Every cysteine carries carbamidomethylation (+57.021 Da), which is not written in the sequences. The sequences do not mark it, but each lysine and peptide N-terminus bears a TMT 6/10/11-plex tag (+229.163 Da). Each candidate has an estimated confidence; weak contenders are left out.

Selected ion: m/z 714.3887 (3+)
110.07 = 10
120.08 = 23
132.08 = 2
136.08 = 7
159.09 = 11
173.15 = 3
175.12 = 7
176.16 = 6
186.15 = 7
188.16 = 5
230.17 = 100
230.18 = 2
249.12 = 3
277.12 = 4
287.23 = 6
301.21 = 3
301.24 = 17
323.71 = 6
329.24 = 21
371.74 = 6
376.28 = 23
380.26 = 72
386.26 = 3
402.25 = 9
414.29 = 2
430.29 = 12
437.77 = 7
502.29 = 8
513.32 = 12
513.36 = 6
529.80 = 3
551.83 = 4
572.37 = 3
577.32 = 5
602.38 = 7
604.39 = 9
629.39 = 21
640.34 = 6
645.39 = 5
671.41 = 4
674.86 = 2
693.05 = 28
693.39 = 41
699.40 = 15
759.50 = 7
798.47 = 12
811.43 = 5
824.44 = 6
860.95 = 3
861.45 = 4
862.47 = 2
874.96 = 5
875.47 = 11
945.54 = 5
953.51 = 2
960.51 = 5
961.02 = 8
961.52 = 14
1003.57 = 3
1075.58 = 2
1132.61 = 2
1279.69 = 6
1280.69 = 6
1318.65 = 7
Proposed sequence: VTM(ox)WVFEEDIGGRK
Confidence: 0.99
Molecular formula: C91[13C]8H155N21[15N]2O27S
Monoisotopic mass: 2140.1393 Da
Share of listed intensity explained: 73%
Backbone bonds with an ion: 10 of 13
Taxon: Mus musculus
Observed mass: 2140.144 Da
Residues the ladder does not order: W4-V5, G11-R13
Assigned peaks: 120.08 is imm. F; 159.09 is imm. W; 230.17 is whole tag; 301.24 is a1; 323.71 is y4++; 329.24 is b1; 371.74 is y5-NH3++; 376.28 is y1; 380.26 is y5++; 430.29 is b2; 437.77 is y6++; 502.29 is y7++; 513.32 is b3-CH4SO; 572.37 is y3-NH3; 577.32 is b3; 629.39 is y4-NH3; 640.34 is y9++; 693.05 is parent-CH4SO+++; 693.39 is parent-CH4SO+++ isotope; 699.40 is b4-CH4SO; 759.50 is y5; 798.47 is b5-CH4SO; 862.47 is b5; 945.54 is b6-CH4SO; 1003.57 is y7; 1132.61 is y8; 1279.69 is y9; 1280.69 is y9 isotope; 1318.65 is b9-CH4SO

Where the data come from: Source species: Mus musculus. Experimental condition: strain: C57BL/6 background; material: tibialis anterior muscle; health: mixed: healthy and Duchenne muscular dystrophy models; time: 16 weeks of age; multiplexed genotypes: wild type, mdx, mdx52 (3 mice each); fraction: IEF fraction 69. Proteins were subjected to digestion with trypsin. Setup: Q Exactive, HCD.